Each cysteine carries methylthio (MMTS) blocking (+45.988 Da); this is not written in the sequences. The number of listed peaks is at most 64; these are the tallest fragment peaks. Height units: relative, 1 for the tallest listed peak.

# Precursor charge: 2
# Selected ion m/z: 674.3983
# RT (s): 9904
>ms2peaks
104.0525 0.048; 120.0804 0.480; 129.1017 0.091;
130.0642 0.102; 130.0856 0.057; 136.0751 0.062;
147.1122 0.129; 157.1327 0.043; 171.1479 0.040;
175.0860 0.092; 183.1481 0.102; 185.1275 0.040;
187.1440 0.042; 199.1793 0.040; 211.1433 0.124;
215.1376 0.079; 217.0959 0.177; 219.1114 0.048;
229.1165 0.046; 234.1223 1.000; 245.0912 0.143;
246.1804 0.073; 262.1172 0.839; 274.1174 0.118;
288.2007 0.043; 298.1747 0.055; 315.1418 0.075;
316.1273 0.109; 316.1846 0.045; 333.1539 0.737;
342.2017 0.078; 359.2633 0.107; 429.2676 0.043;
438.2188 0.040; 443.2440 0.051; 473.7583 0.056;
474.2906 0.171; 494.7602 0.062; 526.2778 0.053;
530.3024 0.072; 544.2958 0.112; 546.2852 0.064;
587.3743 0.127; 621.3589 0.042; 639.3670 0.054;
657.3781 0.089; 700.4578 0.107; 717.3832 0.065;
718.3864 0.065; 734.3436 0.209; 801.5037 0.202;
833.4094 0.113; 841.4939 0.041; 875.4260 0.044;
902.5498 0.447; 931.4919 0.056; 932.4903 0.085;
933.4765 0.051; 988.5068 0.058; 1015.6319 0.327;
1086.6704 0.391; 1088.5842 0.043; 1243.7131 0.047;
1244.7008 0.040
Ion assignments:
ion	m/z
immonium F	120.0804
y(1)-18	129.1017
y(1)-17	130.0856
y(1)	147.1122
int(AL-28)	157.1327
int(AL)	185.1275
int(LT-28)	187.1440
int(LT)	215.1376
int(FA)	219.1114
int(ID)	229.1165
a(2)	234.1223
b(2)-17	245.0912
y(2)	246.1804
b(2)	262.1172
int(LTT-18)	298.1747
b(3)-18	315.1418
b(3)-17	316.1273
int(LTT)	316.1846
b(3)	333.1539
int(LID)	342.2017
y(3)	359.2633
int(LTTL)	429.2676
y(4)	474.2906
y(5)	587.3743
y(6)	700.4578
y(7)	801.5037
y(8)	902.5498
y(9)	1015.6319
y(10)	1086.6704
Best match: NFALTTLIDLVK
Est. probability: 0.99
Mods: none; Formula: C63H106N14O18; Explained intensity: 71%; Bonds covered: 10 of 11; Taxon: Saccharomyces cerevisiae; Order taken from the database: N1-F2

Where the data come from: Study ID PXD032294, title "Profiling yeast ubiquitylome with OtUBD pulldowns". Biological source: Saccharomyces cerevisiae. The sample: material: whole cell lysate, affinity pulldown eluate; medium: YPD; time: mid-exponential phase. enzyme=trypsin. Spectra were acquired on Q Exactive.